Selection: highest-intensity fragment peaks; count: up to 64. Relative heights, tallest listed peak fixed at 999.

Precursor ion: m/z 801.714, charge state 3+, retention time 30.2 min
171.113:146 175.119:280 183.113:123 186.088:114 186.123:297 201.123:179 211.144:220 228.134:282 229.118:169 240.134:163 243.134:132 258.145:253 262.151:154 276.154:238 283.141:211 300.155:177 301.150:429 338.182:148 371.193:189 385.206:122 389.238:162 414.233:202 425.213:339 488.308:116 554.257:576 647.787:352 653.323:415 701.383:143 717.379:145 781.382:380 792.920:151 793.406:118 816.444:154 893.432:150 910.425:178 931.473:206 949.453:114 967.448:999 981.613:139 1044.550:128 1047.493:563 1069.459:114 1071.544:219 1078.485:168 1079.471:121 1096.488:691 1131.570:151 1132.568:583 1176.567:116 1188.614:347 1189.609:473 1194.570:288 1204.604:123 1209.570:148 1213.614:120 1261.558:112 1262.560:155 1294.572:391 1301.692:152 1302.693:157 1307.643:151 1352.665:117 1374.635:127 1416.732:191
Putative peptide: KATIESAGSSDFLEGEQVEYSR
P(correct): 99%
Modified residues: none
Formula: C102H159N27O40
Calculated mass: 2402.1238 Da
Intensity explained: 46%
Bond coverage: 12 of 21
Precursor neutral mass: 2402.120 Da
Order taken from the database: K1-A7, G8-D11
Fragment matches:
y1: 175.119
y2: 262.151
y3: 425.213
y4: 554.257
y5: 653.323
y6: 781.382
y7: 910.425
y8: 967.448
y9: 1096.488
y10: 1209.570
b7: 701.383
b11: 1047.493
b12: 1194.570
b13: 1307.643
y9-H2O: 1078.485
y9-NH3: 1079.471
b2-NH3: 183.113
b8-NH3++: 371.193
internal VE-CO: 201.123
internal QV: 228.134
internal VE: 229.118
internal IE: 243.134
internal LEG: 300.155

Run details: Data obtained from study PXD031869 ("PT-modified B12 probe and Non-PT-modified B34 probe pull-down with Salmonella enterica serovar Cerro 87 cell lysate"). Sample origin: Salmonella enterica subsp. enterica serovar Cerro. Experimental condition: strain: Cerro 87; material: cell lysate pull-down; medium: LB; treatment: PT-modified DNA probe B12 pull-down. The peptides come from proteins digested with trypsin. The instrument in this experiment was Q Exactive.